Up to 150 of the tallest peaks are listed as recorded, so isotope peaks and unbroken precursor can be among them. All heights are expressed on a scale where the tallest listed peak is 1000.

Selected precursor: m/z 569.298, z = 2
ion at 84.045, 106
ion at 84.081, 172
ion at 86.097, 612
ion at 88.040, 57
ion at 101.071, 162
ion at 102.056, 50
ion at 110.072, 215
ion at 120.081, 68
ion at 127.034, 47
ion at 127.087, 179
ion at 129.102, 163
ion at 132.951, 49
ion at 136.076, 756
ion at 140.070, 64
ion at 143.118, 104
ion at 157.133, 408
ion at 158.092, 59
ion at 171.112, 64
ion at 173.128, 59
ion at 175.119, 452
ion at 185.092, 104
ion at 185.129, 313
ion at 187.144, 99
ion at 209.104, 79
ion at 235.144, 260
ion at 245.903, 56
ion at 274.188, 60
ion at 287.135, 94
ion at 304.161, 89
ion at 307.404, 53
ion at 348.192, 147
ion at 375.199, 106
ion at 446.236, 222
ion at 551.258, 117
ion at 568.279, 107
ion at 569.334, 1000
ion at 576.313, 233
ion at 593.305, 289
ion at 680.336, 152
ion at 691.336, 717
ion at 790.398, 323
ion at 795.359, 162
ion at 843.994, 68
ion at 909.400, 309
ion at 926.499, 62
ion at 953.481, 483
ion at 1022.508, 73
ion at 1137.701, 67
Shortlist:
1) AIYVDSSQVR	firm
Modified residues: none; Elemental formula: C49H80N14O17; Explained intensity: 50%; Cleavages seen: 6 of 9
Fragment annotation:
Imm-Q-NH3: 84.045
Imm-L/I: 86.097
Imm-D: 88.040
Imm-Q: 101.071
Imm-Y: 136.076
a2: 157.133
y1-NH3: 158.092
y1: 175.119
b2: 185.129
y2: 274.188
b3: 348.192
y5: 576.313
y6: 691.336
y7: 790.398
y8: 953.481

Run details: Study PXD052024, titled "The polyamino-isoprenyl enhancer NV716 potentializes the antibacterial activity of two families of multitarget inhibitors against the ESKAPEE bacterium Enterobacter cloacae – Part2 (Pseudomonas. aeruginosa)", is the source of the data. The analysed material came from Pseudomonas aeruginosa BWHPSA046. Sample details: strain: PAO1; material: total cell lysate; extract: streptavidin enrichment of desthiobiotin-clicked proteins. The protein sample was treated with trypsin for digestion. Measured on Q Exactive Plus. Where isotope peaks gave a fragment's charge, it was converted to its singly charged m/z.